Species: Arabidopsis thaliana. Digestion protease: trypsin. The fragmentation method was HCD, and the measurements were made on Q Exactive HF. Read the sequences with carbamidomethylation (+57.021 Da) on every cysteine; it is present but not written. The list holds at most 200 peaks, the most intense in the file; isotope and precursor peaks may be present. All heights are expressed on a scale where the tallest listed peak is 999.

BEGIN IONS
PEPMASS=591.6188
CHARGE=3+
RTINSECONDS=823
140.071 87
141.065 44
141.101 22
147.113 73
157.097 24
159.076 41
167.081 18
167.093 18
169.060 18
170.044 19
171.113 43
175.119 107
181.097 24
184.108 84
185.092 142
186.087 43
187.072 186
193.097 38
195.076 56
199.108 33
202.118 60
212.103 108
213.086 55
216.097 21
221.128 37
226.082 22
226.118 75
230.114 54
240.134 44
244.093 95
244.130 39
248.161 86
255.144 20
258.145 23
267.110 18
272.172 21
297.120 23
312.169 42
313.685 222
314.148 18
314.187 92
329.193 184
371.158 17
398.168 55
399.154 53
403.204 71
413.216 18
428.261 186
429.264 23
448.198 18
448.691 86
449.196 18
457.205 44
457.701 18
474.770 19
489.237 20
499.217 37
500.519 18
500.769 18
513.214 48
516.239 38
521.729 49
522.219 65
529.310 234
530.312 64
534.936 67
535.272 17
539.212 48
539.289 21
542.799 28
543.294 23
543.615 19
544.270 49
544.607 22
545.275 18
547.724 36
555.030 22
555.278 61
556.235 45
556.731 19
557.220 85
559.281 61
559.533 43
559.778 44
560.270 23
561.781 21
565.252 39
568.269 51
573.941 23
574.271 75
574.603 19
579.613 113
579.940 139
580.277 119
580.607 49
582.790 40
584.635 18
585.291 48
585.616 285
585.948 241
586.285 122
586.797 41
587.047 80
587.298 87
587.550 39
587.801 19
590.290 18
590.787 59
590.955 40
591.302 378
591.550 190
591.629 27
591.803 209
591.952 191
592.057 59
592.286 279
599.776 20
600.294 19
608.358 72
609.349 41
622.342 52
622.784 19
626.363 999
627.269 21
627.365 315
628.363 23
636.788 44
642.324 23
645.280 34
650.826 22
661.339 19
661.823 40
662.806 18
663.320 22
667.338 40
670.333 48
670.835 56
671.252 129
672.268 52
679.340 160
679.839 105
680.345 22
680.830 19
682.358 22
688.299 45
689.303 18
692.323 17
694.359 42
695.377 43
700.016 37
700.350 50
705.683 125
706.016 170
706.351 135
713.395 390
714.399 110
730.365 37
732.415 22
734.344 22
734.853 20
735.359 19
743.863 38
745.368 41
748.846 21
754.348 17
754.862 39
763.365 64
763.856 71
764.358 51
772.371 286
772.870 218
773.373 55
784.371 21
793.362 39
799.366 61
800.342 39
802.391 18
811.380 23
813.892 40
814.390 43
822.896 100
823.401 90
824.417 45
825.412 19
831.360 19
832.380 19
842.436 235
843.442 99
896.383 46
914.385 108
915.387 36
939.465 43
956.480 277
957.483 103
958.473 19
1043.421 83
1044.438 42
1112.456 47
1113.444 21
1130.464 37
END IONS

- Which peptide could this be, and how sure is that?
  QTGEGTDKNESPTVGPR
Match probability: 99%

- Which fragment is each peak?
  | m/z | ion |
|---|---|
| 141.065 | int TG-H2O |
| 157.097 | int VG |
| 159.076 | int TG |
| 167.081 | int SP-H2O |
| 169.060 | int GE-H2O |
| 171.113 | int PT-CO |
| 175.119 | y1 |
| 181.097 | int PT-H2O |
| 185.092 | int SP |
| 187.072 | int GE |
| 199.108 | int PT |
| 202.118 | a2 |
| 212.103 | b2-H2O |
| 213.086 | b2-NH3 |
| 216.097 | int NE-CO |
| 226.082 | int NE-H2O |
| 230.114 | b2 |
| 240.134 | int TVG-H2O |
| 244.093 | int NE |
| 244.130 | int DK |
| 255.144 | y2-NH3 |
| 258.145 | int TVG |
| 272.172 | y2 |
| 312.169 | y3-NH3 |
| 313.685 | y6^2 |
| 314.187 | y6^2 M+1 |
| 329.193 | y3 |
| 398.168 | b4-H2O |
| 399.154 | b4-NH3 |
| 428.261 | y4 |
| 429.264 | y4 M+1 |
| 457.205 | b9-H2O^2 |
| 521.729 | b10-H2O^2 |
| 522.219 | b10-NH3^2 |
| 529.310 | y5 |
| 530.312 | y5 M+1 |
| 556.235 | b6-H2O |
| 557.220 | b6-NH3 |
| 585.616 | parent-H2O^3 |
| 585.948 | parent-H2O^3 M+1 |
| 586.285 | parent-H2O^3 M+2 |
| 608.358 | y6-H2O |
| 626.363 | y6 |
| 627.365 | y6 M+1 |
| 628.363 | y6 M+2 |
| 650.826 | y12^2 |
| 670.333 | y13-H2O^2 |
| 670.835 | y13-H2O^2 M+1 |
| 679.340 | y13^2 |
| 679.839 | y13^2 M+1 |
| 680.345 | y13^2 M+2 |
| 713.395 | y7 |
| 714.399 | y7 M+1 |
| 743.863 | y14^2 |
| 763.365 | y15-H2O^2 |
| 763.856 | y15-NH3^2 |
| 764.358 | y15-NH3^2 M+1 |
| 772.371 | y15^2 |
| 772.870 | y15^2 M+1 |
| 773.373 | y15^2 M+2 |
| 799.366 | b8-H2O |
| 800.342 | b8-NH3 |
| 813.892 | y16-H2O^2 |
| 814.390 | y16-H2O^2 M+1 |
| 822.896 | y16^2 |
| 823.401 | y16^2 M+1 |
| 842.436 | y8 |
| 843.442 | y8 M+1 |
| 914.385 | b9-NH3 |
| 915.387 | b9-NH3 M+1 |
| 956.480 | y9 |
| 957.483 | y9 M+1 |
| 1043.421 | b10-NH3 |
| 1130.464 | b11-NH3 |

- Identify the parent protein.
  WD-40 repeat-containing protein MSI4 (MSI4, O22607), residues 269 to 285.